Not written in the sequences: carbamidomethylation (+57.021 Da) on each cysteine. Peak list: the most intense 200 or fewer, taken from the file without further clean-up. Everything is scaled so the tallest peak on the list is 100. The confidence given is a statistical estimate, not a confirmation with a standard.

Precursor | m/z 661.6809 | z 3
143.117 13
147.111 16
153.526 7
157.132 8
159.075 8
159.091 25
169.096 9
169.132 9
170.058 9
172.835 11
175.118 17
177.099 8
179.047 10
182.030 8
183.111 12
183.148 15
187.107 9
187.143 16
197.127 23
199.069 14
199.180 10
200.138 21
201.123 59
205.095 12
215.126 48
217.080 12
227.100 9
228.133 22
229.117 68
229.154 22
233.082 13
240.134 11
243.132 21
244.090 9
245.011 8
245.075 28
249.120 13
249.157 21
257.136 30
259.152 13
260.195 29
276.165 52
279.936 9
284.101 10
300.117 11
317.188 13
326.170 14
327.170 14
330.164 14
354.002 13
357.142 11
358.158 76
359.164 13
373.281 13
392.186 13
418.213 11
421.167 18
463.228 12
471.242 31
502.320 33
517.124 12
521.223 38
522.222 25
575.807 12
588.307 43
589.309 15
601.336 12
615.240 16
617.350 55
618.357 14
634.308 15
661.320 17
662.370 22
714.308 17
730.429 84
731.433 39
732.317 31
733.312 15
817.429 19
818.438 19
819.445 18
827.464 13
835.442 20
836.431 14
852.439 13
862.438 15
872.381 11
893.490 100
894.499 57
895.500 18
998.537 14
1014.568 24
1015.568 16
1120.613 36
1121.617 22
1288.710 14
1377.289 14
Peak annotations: y7 (893.49), y6 (730.43), int LDE (358.16), b2 (229.12), a2 (201.12), y7 isotope (894.50), y5 (617.35), y6 isotope (731.43), int YLDE (521.22), y9 (1120.61), y4 (502.32), int LDEL (471.24), b7-18 (732.32), y2 (260.20), int YLDE isotope (522.22), y9 isotope (1121.62), int FGTD (421.17), y7 2nd isotope (895.50), y3^2 (187.14), y1 (147.11), int DTL (330.16), y5 isotope (618.36), y3 (373.28), int LDE isotope (359.16)
First choice: VEFGTDTLNIYLDELIK
Certainty: 0.99
Mods: none | Theoretical neutral mass: 1982.0248 Da | Precursor error: -2.0 ppm | Share of listed intensity explained: 44% | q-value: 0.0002 | Protein: Alpha-2-macroglobulin-like protein 1 (A2ML1, A8K2U0) | Taxon: Homo sapiens | Measured neutral mass: 1982.021 Da | Stretches of unproven order: V1-E2, F3-L8, N9-I10

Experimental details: Species: Homo sapiens. Conditions of this sample: material: saliva. Digestion of the proteins employed trypsin. Spectra were recorded on Q Exactive using HCD fragmentation.